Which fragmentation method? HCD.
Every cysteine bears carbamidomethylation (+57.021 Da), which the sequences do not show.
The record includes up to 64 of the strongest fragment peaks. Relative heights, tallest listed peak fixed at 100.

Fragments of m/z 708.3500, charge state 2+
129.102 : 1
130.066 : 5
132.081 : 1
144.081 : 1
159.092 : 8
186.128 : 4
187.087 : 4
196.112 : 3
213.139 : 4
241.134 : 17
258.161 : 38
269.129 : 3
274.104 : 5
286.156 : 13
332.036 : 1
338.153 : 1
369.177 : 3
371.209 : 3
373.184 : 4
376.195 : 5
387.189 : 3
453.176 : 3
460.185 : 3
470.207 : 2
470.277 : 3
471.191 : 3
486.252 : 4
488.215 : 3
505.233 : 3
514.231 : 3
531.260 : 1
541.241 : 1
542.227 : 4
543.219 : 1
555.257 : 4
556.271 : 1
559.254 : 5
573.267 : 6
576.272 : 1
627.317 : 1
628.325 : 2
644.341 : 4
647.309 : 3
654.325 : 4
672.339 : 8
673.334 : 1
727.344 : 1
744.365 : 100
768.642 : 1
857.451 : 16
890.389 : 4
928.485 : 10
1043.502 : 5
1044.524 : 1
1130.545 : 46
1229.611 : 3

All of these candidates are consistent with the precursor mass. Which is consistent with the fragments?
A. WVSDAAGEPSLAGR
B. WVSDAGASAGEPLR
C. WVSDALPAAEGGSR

The peptide is WVSDALPAAEGGSR (C).

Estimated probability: 99%
Marked peaks:
mz,ion
744.365,y8
1130.545,y12
258.161,a2
857.451,y9
286.156,b2
928.485,y10
159.092,immonium W
672.339,b6
376.195,y4
1043.502,y11
559.254,b5
274.104,int SDA
373.184,b3
644.341,a6
654.325,b6-H2O
387.189,int SDAL
488.215,b4
647.309,y7
505.233,y5
369.177,int PAAE
1229.611,y13
470.207,b4-H2O
541.241,b5-H2O
576.272,y6
531.260,a5
727.344,y8-NH3